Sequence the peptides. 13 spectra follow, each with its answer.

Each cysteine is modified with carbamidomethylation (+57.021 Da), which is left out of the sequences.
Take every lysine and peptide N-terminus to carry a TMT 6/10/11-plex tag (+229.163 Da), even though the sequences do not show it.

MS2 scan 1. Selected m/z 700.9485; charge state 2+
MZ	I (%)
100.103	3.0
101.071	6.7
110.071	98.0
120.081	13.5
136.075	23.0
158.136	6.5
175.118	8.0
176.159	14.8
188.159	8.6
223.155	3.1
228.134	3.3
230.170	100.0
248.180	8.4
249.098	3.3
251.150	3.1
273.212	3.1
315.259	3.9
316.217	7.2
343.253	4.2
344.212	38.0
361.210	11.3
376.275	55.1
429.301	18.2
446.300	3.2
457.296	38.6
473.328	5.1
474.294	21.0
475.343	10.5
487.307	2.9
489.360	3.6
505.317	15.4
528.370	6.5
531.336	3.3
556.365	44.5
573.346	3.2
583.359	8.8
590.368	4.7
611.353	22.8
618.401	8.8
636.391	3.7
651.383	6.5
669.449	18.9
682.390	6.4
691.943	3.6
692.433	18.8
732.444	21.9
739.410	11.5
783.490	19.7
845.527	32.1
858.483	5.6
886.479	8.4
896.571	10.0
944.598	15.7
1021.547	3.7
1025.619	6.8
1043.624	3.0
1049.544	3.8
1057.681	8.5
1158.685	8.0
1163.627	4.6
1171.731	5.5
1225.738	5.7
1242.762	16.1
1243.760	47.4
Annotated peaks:
- y1 +K, 376.28
- y2 +E, 505.32
- y3 +L, 618.40
- y4 +N, 732.44
- y5 +L, 845.53
- y6 +V, 944.60
- y7 +L, 1057.68
- b1 +N, 344.21
- b2 +L, 457.30
- b3 +V, 556.37
- b4 +L, 669.45
- b5 +N, 783.49
- b6 +L, 896.57
- b7 +E, 1025.62
- y2-H2O, 487.31
- a1, 316.22
- a2, 429.30
- a3, 528.37
- parent-H2O 2+, 691.94
- parent-NH3 2+, 692.43
- internal LN, 228.13
- intact tag, 230.17
Match: NLVLNLEK - near certain

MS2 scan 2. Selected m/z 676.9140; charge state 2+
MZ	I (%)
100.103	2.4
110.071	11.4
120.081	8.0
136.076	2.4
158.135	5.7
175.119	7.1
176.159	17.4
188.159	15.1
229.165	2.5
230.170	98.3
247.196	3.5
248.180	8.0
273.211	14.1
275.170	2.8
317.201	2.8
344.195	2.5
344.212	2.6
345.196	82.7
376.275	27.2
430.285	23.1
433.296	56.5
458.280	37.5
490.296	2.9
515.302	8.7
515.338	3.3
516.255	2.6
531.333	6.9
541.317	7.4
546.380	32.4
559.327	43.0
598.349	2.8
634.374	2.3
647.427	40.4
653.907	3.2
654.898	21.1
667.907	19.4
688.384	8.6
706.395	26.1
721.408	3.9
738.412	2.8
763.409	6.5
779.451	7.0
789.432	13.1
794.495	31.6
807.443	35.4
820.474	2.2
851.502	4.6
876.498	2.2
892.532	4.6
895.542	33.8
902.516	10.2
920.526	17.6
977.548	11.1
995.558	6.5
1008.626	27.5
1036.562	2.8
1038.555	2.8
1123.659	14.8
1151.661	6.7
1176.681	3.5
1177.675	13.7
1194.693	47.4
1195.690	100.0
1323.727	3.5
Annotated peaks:
- y1 +K, 376.28
- y2 +G, 433.30
- y3 +L, 546.38
- y4 +T, 647.43
- y5 +F, 794.50
- y6 +T, 895.54
- y7 +L, 1008.63
- b1 +D, 345.20
- b2 +L, 458.28
- b3 +T, 559.33
- b4 +F, 706.40
- b5 +T, 807.44
- b6 +L, 920.53
- b7 +G, 977.55
- b3-H2O, 541.32
- b4-H2O, 688.38
- b5-H2O, 789.43
- b6-H2O, 902.52
- a1, 317.20
- a2, 430.29
- a3, 531.33
- a5, 779.45
- a6, 892.53
- parent-H2O 2+, 667.91
- imm F, 120.08
- intact tag, 230.17
Match: DLTFTLGK - near certain

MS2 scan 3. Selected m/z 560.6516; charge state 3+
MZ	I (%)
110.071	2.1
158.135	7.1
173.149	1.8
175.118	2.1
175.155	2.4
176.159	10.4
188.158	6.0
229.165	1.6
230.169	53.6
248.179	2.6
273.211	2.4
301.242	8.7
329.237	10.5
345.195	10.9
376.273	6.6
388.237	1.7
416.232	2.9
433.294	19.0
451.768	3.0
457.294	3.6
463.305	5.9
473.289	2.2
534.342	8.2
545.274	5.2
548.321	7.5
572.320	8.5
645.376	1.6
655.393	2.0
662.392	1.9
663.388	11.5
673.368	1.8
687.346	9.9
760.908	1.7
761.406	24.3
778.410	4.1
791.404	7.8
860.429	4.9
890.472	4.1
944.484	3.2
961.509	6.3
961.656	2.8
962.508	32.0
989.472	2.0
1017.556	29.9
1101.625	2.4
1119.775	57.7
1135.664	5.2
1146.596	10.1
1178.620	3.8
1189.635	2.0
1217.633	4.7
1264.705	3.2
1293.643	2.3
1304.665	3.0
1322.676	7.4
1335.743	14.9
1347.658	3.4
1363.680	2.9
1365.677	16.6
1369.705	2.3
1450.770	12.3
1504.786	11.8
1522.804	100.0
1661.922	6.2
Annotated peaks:
- y1 +K, 376.27
- y2 +S, 463.31
- y3 +A, 534.34
- y4 +E, 663.39
- y5 +D, 778.41
- y6 +K, 1135.66
- y7 +E, 1264.71
- y8 +A, 1335.74
- b1 +D, 345.20
- b2 +A, 416.23
- b3 +E, 545.27
- b4 2+ +K, 451.77
- b5 +D, 1017.56
- b6 +E, 1146.60
- b7 +A, 1217.63
- b8 +S, 1304.67
- y4-H2O, 645.38
- a2, 388.24
- a7, 1189.64
- internal AEKD, 673.37
- intact tag, 230.17
Match: DAEKDEASK - near certain

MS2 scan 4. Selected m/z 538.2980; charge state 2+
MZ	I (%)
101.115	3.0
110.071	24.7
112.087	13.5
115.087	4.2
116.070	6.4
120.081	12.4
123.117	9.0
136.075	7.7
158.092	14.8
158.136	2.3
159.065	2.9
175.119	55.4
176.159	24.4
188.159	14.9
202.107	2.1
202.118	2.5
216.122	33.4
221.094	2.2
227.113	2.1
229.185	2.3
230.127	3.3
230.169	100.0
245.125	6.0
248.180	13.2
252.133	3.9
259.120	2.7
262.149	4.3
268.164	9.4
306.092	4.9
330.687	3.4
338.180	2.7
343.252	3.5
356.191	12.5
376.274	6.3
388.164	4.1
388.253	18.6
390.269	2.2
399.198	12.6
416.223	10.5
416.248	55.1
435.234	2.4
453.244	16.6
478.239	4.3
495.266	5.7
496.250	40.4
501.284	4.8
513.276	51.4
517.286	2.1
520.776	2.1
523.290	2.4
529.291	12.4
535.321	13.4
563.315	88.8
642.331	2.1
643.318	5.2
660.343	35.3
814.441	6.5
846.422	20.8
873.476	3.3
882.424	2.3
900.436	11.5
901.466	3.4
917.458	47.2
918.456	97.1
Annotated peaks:
- y1 +R, 175.12
- y2 +S, 262.15
- y4 +PG, 416.22
- y5 +P, 513.28
- y6 +F, 660.34
- b1 +W, 416.25
- b2 +F, 563.32
- b5 +PPG, 814.44
- b6 +S, 901.47
- y1-NH3, 158.09
- y2-NH3, 245.13
- y4-NH3, 399.20
- y5-H2O, 495.27
- y5-NH3, 496.25
- y6-H2O, 642.33
- y6-NH3, 643.32
- a1, 388.25
- a2, 535.32
- a6, 873.48
- parent-H2O 2+, 529.29
- internal PPG, 252.13
- imm R-NH3, 112.09
- imm F, 120.08
- intact tag, 230.17
Match: WFPPGSR - near certain

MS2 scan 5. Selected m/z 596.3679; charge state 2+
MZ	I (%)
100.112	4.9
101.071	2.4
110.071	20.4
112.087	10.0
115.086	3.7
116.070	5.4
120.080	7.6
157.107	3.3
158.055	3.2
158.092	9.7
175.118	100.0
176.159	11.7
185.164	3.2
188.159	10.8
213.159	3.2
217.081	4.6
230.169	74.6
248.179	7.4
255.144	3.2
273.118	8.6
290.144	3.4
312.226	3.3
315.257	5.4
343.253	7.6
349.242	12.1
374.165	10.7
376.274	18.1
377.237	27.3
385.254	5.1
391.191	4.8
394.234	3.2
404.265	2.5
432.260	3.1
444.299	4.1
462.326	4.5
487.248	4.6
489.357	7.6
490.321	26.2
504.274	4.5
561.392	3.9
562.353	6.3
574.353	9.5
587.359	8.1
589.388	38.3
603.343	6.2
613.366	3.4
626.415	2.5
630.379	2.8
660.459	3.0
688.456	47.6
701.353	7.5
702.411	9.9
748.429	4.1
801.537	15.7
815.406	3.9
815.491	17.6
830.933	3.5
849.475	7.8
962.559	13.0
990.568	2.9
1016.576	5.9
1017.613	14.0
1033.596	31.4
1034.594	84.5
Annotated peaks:
- y1 +R, 175.12
- y2 +D, 290.14
- y3 +T, 391.19
- y4 +I, 504.27
- y5 +V, 603.34
- y6 +V, 702.41
- y7 +L, 815.49
- b1 +F, 377.24
- b2 +L, 490.32
- b3 +V, 589.39
- b4 +V, 688.46
- b5 +I, 801.54
- b7 +TD, 1017.61
- y1-H2O, 157.11
- y1-NH3, 158.09
- y2-NH3, 273.12
- y3-NH3, 374.17
- y4-NH3, 487.25
- a1, 349.24
- a2, 462.33
- a3, 561.39
- a4, 660.46
- parent-H2O 2+, 587.36
- internal LV-CO, 185.16
- internal LV, 213.16
- internal TD, 217.08
- internal LVV, 312.23
- imm R-NH3, 112.09
- imm F, 120.08
- intact tag, 230.17
Match: FLVVITDR - near certain

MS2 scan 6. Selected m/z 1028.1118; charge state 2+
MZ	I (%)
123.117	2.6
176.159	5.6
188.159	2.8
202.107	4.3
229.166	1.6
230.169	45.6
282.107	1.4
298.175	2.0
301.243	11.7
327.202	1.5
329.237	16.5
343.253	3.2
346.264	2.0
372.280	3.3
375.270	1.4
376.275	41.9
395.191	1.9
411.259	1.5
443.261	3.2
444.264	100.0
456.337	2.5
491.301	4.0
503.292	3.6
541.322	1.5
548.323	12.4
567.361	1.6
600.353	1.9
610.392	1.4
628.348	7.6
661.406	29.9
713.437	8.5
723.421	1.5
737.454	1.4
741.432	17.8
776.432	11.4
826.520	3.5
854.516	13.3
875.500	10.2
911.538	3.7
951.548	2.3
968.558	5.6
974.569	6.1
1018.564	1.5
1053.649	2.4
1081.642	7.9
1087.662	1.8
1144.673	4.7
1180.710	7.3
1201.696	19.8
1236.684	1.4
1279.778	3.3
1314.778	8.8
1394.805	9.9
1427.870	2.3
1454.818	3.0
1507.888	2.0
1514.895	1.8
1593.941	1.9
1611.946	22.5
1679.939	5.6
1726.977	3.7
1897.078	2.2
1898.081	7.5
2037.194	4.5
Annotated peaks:
- y1 +K, 376.28
- y2 +D, 491.30
- y3 +G, 548.32
- y4 +L, 661.41
- y5 +D, 776.43
- y6 +V, 875.50
- y7 +V, 974.57
- y8 +L, 1087.66
- y9 +G, 1144.67
- y10 +G, 1201.70
- y11 +I, 1314.78
- y12 +L, 1427.87
- y13 +S, 1514.90
- y14 +P, 1611.95
- y15 +D, 1726.98
- b1 +V, 329.24
- b2 +D, 444.26
- b3 +P, 541.32
- b4 +S, 628.35
- b5 +L, 741.43
- b6 +I, 854.52
- b7 +G, 911.54
- b8 +G, 968.56
- b9 +L, 1081.64
- b10 +V, 1180.71
- b11 +V, 1279.78
- b12 +D, 1394.81
- b13 +L, 1507.89
- b15 +GD, 1679.94
- y14-H2O, 1593.94
- b5-H2O, 723.42
- a1, 301.24
- a4, 600.35
- a5, 713.44
- a6, 826.52
- a9, 1053.65
- internal PSL, 298.18
- internal GGLV, 327.20
- internal PSLI, 411.26
- intact tag, 230.17
Match: VDPSLIGGLVVDLGDK - near certain

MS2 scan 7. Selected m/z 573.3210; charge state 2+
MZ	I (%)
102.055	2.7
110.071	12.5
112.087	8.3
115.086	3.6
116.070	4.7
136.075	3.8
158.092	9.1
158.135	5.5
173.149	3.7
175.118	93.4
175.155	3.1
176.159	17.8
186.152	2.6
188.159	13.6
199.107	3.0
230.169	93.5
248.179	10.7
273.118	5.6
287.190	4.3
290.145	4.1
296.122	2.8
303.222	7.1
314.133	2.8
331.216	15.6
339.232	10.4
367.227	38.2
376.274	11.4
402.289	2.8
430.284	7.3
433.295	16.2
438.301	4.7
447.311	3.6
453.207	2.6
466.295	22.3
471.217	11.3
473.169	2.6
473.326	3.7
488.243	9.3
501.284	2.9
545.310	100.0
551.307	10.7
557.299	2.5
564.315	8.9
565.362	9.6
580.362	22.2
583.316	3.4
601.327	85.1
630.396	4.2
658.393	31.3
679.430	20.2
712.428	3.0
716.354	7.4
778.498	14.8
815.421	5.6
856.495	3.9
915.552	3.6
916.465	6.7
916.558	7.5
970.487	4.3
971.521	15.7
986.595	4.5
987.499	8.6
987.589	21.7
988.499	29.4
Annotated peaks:
- y1 +R, 175.12
- y2 +D, 290.15
- y4 +PT, 488.24
- y5 +L, 601.33
- y6 +D, 716.35
- y7 +V, 815.42
- b1 +T, 331.22
- b2 +V, 430.28
- b3 +D, 545.31
- b4 +L, 658.39
- b6 +PT, 856.50
- b7 +D, 971.52
- y1-NH3, 158.09
- y2-NH3, 273.12
- y4-NH3, 471.22
- y5-H2O, 583.32
- a1, 303.22
- a2, 402.29
- a4, 630.40
- parent-H2O 2+, 564.32
- internal PT, 199.11
- internal PTD-H2O, 296.12
- internal PTD, 314.13
- imm R-NH3, 112.09
- intact tag, 230.17
Match: TVDLPTDR - near certain

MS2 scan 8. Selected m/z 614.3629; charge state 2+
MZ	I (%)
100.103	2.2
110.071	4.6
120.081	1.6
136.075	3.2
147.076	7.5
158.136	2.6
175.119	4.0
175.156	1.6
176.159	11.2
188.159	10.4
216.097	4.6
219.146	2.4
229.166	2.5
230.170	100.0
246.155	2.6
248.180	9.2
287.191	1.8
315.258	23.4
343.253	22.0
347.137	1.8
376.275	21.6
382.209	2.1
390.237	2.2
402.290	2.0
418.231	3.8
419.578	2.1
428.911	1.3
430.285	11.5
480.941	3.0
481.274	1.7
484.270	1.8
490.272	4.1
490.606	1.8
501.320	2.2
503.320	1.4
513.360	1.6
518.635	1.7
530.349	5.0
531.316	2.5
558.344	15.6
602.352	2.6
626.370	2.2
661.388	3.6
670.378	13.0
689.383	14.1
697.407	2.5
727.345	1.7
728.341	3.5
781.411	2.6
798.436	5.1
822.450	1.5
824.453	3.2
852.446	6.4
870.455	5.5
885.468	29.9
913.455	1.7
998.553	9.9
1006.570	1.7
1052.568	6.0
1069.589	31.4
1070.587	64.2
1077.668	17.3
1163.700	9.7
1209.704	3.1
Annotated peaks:
- y1 +K, 376.28
- y3 +SY, 626.37
- y4 +A, 697.41
- b1 +G, 287.19
- b2 +M, 418.23
- b3 +I, 531.32
- b4 +A, 602.35
- b5 +S, 689.38
- b6 +Y, 852.45
- a2, 390.24
- a3, 503.32
- a5, 661.39
- a6, 824.45
- imm Y, 136.08
- intact tag, 230.17
Match: GMIASYK - very likely

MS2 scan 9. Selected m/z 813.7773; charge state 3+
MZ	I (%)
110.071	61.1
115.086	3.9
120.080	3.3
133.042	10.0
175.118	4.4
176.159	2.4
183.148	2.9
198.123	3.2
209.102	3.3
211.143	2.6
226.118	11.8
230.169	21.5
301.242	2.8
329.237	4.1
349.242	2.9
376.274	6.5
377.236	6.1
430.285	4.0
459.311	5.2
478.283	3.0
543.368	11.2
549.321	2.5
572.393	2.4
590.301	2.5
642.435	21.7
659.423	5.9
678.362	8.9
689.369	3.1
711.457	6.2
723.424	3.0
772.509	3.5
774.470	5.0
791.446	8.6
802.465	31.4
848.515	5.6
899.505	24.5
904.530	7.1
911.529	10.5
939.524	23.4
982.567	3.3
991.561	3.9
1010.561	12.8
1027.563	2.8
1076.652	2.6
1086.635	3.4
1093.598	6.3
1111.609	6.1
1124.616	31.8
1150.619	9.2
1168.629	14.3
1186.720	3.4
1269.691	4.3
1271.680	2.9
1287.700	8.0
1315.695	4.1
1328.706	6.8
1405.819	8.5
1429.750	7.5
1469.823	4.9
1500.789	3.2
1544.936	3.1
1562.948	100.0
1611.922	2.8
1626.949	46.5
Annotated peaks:
- y1 +R, 175.12
- y4 +QWT, 590.30
- y5 +V, 689.37
- y7 +PI, 899.51
- y8 +Q, 1027.56
- y9 +P, 1124.62
- y10 +F, 1271.68
- y11 +G, 1328.71
- y12 +T, 1429.75
- y13 +A, 1500.79
- b1 +V, 329.24
- b2 +T, 430.29
- b3 +L, 543.37
- b4 +V, 642.44
- b5 +C, 802.47
- b6 +H, 939.52
- b7 +A, 1010.56
- b8 +T, 1111.61
- b9 +G, 1168.63
- b10 +F, 1315.70
- b8-H2O, 1093.60
- b9-H2O, 1150.62
- a1, 301.24
- a5, 774.47
- a6, 911.53
- a7, 982.57
- a10, 1287.70
- internal PI-CO, 183.15
- internal PQ-CO, 198.12
- internal HA, 209.10
- internal PI, 211.14
- internal PQ, 226.12
- imm H, 110.07
- imm F, 120.08
- imm C(cam), 133.04
- intact tag, 230.17
Match: VTLVCHATGFPQPIVQWTR - near certain

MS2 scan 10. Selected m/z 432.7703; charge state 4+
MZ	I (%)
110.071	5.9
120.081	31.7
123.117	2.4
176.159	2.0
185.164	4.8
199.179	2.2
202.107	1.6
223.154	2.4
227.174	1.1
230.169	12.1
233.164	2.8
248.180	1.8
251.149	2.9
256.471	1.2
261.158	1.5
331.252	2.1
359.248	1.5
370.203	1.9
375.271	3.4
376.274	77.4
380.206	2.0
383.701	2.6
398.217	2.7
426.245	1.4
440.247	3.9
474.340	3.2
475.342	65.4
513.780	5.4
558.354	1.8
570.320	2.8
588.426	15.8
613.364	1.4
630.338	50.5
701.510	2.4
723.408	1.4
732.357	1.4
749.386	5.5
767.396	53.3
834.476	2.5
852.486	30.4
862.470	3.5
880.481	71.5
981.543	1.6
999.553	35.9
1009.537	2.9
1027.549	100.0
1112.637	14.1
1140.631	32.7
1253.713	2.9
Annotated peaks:
- y1 +K, 376.27
- y2 +V, 475.34
- y3 +L, 588.43
- y4 +L, 701.51
- b3 +RED, 630.34
- b4 +H, 767.40
- b4 3+, 256.47
- b5 +L, 880.48
- b6 +F, 1027.55
- b7 +L, 1140.63
- b8 +L, 1253.71
- y1-NH3, 359.25
- b4-H2O, 749.39
- b5-H2O, 862.47
- b6-H2O, 1009.54
- a5, 852.49
- a6, 999.55
- a7, 1112.64
- internal LL-CO, 199.18
- internal HL-CO, 223.15
- internal LL, 227.17
- internal LF-CO, 233.16
- internal HL, 251.15
- internal LF, 261.16
- internal HLF, 398.22
- imm H, 110.07
- imm F, 120.08
- intact tag, 230.17
Match: REDHLFLLVK - near certain

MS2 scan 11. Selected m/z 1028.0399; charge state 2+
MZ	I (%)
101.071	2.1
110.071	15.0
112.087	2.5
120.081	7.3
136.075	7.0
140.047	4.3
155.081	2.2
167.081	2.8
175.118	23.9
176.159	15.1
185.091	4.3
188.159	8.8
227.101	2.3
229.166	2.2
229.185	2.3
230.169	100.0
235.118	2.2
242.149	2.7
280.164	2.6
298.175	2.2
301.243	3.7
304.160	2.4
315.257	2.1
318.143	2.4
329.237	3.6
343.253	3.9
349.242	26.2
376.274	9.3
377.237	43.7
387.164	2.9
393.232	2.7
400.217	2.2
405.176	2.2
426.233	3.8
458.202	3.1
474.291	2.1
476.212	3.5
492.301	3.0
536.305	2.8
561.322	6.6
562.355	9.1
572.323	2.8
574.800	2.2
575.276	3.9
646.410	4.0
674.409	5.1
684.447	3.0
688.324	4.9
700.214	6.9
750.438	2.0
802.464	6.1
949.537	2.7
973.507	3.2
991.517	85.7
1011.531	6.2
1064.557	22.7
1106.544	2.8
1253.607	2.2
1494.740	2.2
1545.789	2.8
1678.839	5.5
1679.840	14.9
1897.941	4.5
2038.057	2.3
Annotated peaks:
- y1 +R, 175.12
- y2 +E, 304.16
- y9, 991.52
- y10 +D, 1106.54
- y11 +F, 1253.61
- y13 +LQ, 1494.74
- y15 +PS, 1678.84
- b1 +F, 377.24
- b2 +P, 474.29
- b3 +S, 561.32
- b4 +L, 674.41
- b5 +Q, 802.46
- b6 +F, 949.54
- b7 +D, 1064.56
- y3-NH3, 400.22
- y9-H2O, 973.51
- a1, 349.24
- a4, 646.41
- internal PG, 155.08
- internal PS-H2O, 167.08
- internal PS, 185.09
- internal LQ, 242.15
- internal PSL-H2O, 280.16
- internal PSL, 298.18
- internal PGY, 318.14
- internal PGYS, 405.18
- internal PSLQ, 426.23
- internal PGYSA, 476.21
- internal PGYSAV, 575.28
- internal PSLQFD, 688.32
- imm Q, 101.07
- imm R-NH3, 112.09
- imm F, 120.08
- imm Y, 136.08
- intact tag, 230.17
Match: FPSLQFDPGYSAVLER - near certain

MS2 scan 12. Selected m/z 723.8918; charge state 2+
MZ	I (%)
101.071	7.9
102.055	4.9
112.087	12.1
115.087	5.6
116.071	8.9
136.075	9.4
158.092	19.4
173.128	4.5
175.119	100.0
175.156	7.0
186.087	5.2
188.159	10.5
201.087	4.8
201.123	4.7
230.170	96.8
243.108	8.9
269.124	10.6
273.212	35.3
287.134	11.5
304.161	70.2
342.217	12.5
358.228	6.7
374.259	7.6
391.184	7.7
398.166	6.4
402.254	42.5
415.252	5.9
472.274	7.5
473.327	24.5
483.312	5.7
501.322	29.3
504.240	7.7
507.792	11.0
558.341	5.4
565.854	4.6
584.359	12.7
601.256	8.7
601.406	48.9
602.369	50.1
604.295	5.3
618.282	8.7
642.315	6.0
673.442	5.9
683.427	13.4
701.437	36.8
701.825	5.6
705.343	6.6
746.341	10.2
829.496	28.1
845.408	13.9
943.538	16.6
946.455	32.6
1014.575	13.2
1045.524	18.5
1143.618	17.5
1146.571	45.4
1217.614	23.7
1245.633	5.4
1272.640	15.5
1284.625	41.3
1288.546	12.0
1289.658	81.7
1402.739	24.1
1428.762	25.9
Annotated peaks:
- y1 +R, 175.12
- y2 +E, 304.16
- y4 +AE, 504.24
- y5 +N, 618.28
- y6 +Q, 746.34
- y7 +V, 845.41
- y8 +T, 946.46
- y9 +V, 1045.52
- y10 +T, 1146.57
- b2 +AT, 402.25
- b3 +V, 501.32
- b4 +T, 602.37
- b5 +V, 701.44
- b6 +Q, 829.50
- b7 +N, 943.54
- b8 +A, 1014.58
- b9 +E, 1143.62
- y1-NH3, 158.09
- y2-NH3, 287.13
- y5-NH3, 601.26
- b3-H2O, 483.31
- b4-H2O, 584.36
- b5-H2O, 683.43
- a1, 273.21
- a2, 374.26
- a3, 473.33
- a5, 673.44
- internal TV-CO, 173.13
- internal NA, 186.09
- internal AE, 201.09
- internal TV, 201.12
- internal QN, 243.11
- imm Q, 101.07
- imm E, 102.06
- imm R-NH3, 112.09
- intact tag, 230.17
Match: ATVTVQNAEER - near certain

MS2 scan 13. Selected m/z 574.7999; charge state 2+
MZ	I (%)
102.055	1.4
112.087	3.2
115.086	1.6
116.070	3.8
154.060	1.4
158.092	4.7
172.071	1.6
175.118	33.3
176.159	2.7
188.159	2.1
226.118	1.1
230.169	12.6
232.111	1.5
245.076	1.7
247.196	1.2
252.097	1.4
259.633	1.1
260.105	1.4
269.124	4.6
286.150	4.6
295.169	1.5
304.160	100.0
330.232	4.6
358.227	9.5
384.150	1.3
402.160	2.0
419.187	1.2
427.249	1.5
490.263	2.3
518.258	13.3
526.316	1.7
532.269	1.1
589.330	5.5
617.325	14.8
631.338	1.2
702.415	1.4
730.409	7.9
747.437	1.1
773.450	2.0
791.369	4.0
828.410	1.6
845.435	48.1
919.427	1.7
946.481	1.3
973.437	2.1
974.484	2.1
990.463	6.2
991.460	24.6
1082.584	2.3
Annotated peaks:
- y1 +R, 175.12
- y2 +E, 304.16
- y3 +D, 419.19
- y4 +I, 532.27
- y5 +V, 631.34
- y6 +C, 791.37
- b1 +Q, 358.23
- b2 +C, 518.26
- b3 +V, 617.33
- b4 +I, 730.41
- b5 +D, 845.44
- b6 +E, 974.48
- y1-NH3, 158.09
- y2-H2O, 286.15
- y3-NH3, 402.16
- b5-NH3, 828.41
- a1, 330.23
- a2, 490.26
- a3, 589.33
- a4, 702.42
- a6, 946.48
- internal CV-CO, 232.11
- internal DE, 245.08
- internal CV, 260.11
- imm E, 102.06
- imm R-NH3, 112.09
- intact tag, 230.17
Match: QCVIDER - near certain

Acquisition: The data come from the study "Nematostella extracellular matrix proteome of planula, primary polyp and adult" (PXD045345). Sample: Nematostella vectensis. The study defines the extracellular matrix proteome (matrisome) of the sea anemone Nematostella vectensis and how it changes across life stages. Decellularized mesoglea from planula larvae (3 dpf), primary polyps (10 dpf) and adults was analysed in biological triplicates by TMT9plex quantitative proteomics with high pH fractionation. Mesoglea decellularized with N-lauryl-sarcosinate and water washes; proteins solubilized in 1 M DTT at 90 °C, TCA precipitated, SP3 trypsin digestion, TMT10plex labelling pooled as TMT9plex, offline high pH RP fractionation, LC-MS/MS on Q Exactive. The proteins had been digested by trypsin. The data come from Q Exactive.